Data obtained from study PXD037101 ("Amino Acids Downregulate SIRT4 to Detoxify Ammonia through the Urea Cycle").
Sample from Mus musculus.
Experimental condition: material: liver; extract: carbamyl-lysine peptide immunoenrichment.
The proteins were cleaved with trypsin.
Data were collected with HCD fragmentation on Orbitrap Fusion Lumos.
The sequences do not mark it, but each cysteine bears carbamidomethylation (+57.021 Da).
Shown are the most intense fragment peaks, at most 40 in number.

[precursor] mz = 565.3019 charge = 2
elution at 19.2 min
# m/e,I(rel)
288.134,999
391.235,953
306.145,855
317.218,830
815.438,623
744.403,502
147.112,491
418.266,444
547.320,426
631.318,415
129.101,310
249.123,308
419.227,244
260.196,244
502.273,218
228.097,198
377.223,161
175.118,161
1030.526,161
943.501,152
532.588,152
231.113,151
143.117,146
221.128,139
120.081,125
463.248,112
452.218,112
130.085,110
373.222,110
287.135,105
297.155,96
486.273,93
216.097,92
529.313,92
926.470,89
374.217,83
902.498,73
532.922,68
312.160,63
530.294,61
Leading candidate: VSQALEQQAR (confident)
PTMs: none; Mass error: +0.5 ppm; Precursor neutral mass: 1128.589 Da; Order taken from the database: Q8-A9
Ion assignments: 815.438 [y7], 744.403 [y6], 631.318 [y5], 502.273 [y4], 175.118 [y1], 1030.526 [y9], 943.501 [y8], 463.248 [y8-18^2], 287.135 [internal SQA], 297.155 [b3-18], 926.470 [y8-17], 374.217 [y3]